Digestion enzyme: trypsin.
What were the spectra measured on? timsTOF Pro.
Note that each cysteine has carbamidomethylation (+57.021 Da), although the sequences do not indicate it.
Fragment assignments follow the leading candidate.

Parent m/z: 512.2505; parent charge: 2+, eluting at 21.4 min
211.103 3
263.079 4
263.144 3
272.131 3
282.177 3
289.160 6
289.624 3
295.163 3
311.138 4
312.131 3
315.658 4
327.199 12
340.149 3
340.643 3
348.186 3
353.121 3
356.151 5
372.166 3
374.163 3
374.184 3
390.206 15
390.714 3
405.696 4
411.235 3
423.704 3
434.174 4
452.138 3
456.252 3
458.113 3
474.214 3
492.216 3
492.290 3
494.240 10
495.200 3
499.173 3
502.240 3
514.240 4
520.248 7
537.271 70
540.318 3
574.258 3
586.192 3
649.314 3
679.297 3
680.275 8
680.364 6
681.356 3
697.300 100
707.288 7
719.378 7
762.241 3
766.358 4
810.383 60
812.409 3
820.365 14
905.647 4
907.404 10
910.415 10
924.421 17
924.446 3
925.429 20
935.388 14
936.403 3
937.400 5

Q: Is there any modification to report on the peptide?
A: No, none to report.

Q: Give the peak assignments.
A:
y2+	289.16
y3+	390.21
y4+	537.27
y5+	697.30
y6+	810.38
y6++	405.70
y7+	924.42
b3+	327.20
y2-NH3+	272.13
y4-NH3+	520.25
y5-H2O+	679.30
y5-NH3+	680.28
y5-H2O++	340.15
y5-NH3++	340.64
y7-NH3+	907.40

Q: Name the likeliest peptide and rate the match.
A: VNLCFTNR (confidence 0.99)

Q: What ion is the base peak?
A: Peak m/z 697.300 -> y5+: the last 5 residues (CFTNR), charge 1+.

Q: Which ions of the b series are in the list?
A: b3.

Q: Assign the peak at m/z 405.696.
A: The signal at m/z 405.696 corresponds to y6++, namely the last 6 residues (LCFTNR), charge 2+.

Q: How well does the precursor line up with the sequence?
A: We calculate m/z 512.2557, so the error is -10.1 ppm.